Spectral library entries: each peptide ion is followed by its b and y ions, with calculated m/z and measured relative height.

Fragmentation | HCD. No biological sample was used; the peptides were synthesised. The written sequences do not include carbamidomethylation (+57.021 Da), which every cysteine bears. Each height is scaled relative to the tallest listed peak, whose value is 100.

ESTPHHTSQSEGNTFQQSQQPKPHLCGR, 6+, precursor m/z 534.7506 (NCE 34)
175.119	10	y1
217.082	14	b2
232.140	6	y2
253.131	5	y4^2+
321.661	16	y5^2+
345.154	3	b6^2+
370.187	65	y6^2+
392.171	28	y3
407.549	2	y10^3+
434.235	13	y7^2+
436.559	15	y11^3+
479.246	10	y12^3+
482.761	69	y8^2+
498.547	2	b14^3+
503.223	8	b9^2+
505.255	35	y4
521.932	7	y13^3+
546.739	5	b10^2+
552.241	2	b5
570.955	6	y14^3+
604.637	2	y15^3+
610.819	6	y10^2+
611.260	3	b11^2+
639.771	15	b12^2+
642.314	15	y5
654.336	53	y11^2+
689.300	7	b6
696.792	13	b13^2+
718.365	17	y12^2+
739.367	100	y6
747.316	8	b14^2+
747.325	8	b20^3+
782.394	6	y13^2+
855.928	3	y14^2+
867.462	4	y7
964.515	22	y8
1005.438	5	b9
1278.535	3	b12

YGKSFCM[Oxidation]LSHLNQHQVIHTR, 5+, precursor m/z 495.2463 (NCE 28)
207.116	32	y3^2+
221.092	13	b2
276.167	19	y2
372.163	12	b6^2+
377.222	14	y6^2+
409.848	16	b10^3+
413.226	63	y3
415.899	18	y10^3+
445.680	13	b7^2+
445.751	25	y7^2+
461.585	20	y11^3+
490.596	100	y12^3+
526.310	63	y4
528.290	62	y13^3+
577.302	62	y14^3+
616.615	26	b15^3+
623.344	57	y10^2+
630.646	38	y15^3+
649.638	19	b16^3+
679.668	19	y16^3+
687.333	38	b17^3+
691.874	25	y11^2+
708.679	97	y17^3+
735.390	33	y12^2+
753.437	22	y6

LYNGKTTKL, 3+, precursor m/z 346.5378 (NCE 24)
132.102	9	y1
260.197	3	y2
277.155	3	b2
295.697	1	y5^2+
324.208	3	y6^2+
361.245	2	y3
381.229	23	y7^2+
453.756	11	b8^2+
462.292	4	y4
462.761	100	y8^2+
590.387	2	y5
647.409	17	y6
761.452	8	y7

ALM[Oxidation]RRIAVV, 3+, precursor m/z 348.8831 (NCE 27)
118.086	32	y1
185.128	1	b2
217.155	1	y2
279.192	1	y5^2+
322.687	6	b5^2+
379.229	9	b6^2+
414.747	100	b7^2+
430.760	4	y7^2+
464.281	66	b8^2+
487.302	3	y8^2+
828.487	2	b7

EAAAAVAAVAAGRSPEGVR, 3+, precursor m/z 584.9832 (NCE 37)
175.119	21	y1
201.087	20	b2
272.124	14	b3
331.209	20	y3
343.161	6	b4
400.722	1	y7^2+
414.198	2	b5
429.233	2	y8^2+
464.752	5	y9^2+
500.270	11	y10^2+
513.267	1	b6
549.804	12	y11^2+
557.304	8	y5
585.323	41	y12^2+
620.841	100	y13^2+
644.336	8	y6
670.376	83	y14^2+
705.894	80	y15^2+
741.413	45	y16^2+
776.931	40	y17^2+
812.450	5	y18^2+
825.446	1	b10
857.459	3	y8
928.496	2	y9
999.533	2	y10

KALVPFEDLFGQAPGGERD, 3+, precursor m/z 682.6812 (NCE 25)
134.045	8	y1
315.646	40	y6^2+
351.164	10	y7^2+
412.292	32	b4
443.704	2	y9^2+
450.745	5	b8^2+
476.210	2	y4
507.287	6	b9^2+
517.239	3	y10^2+
533.231	6	y5
580.821	6	b10^2+
630.284	100	y6
631.294	17	y12^2+
673.361	23	b12^2+
701.321	20	y7
708.880	19	b13^2+
817.876	8	y15^2+
886.401	16	y9
900.483	11	b8
1013.567	15	b9
1033.470	5	y10
1160.635	8	b10
1217.656	3	b11

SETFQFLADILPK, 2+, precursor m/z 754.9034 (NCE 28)
147.113	9	y1
217.082	47	b2
244.166	100	y2
318.130	49	b3
357.250	27	y3
465.198	16	b4
470.334	15	y4
522.808	7	y9^2+
585.361	22	y5
593.257	17	b5
596.342	6	y10^2+
656.398	51	y6
740.325	12	b6
769.482	66	y7
853.409	6	b7
916.550	98	y8
1039.473	8	b9
1044.609	47	y9
1152.557	9	b10
1191.677	26	y10
1292.725	21	y11